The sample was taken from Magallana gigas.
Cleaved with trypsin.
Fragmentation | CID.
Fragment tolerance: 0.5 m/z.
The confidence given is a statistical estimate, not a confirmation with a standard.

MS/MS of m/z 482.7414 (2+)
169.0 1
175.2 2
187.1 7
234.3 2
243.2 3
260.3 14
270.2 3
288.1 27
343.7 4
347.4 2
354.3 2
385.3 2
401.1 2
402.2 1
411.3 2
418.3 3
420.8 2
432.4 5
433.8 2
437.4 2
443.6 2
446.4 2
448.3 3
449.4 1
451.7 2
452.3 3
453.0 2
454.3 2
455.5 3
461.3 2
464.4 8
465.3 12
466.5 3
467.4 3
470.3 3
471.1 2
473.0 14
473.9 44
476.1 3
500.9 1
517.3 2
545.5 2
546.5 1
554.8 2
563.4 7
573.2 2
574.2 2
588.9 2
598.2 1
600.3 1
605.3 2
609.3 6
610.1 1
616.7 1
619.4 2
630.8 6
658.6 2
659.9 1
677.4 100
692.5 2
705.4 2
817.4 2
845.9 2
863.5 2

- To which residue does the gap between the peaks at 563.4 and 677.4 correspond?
  That is a gap of 114.0, so it matches asparagine (N) (residue mass 114.0).

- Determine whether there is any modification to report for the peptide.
  None to report.

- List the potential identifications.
  TWNDTLSK
Confidence in the match: very strong, 99%

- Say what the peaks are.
  - 677.4: y6
- 473.9: p-H2O 2+
- 288.1: b2
- 260.3: a2
- 563.4: y5
- 432.4: y7 2+
- 448.3: y4
- 270.2: b2-H2O
- 863.5: y7

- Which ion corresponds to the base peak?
  m/z 677.4 = y6; the last 6 residues (NDTLSK), charge 1+.

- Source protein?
  Adenylyl cyclase-associated protein (CGI_10022483, K1QI97), residues 301 to 308 (not unique: other genes encoding it, 2).

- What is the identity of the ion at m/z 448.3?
  Identity of m/z 448.3: y4 - the last 4 residues (TLSK), charge 1+.

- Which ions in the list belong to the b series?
  b2.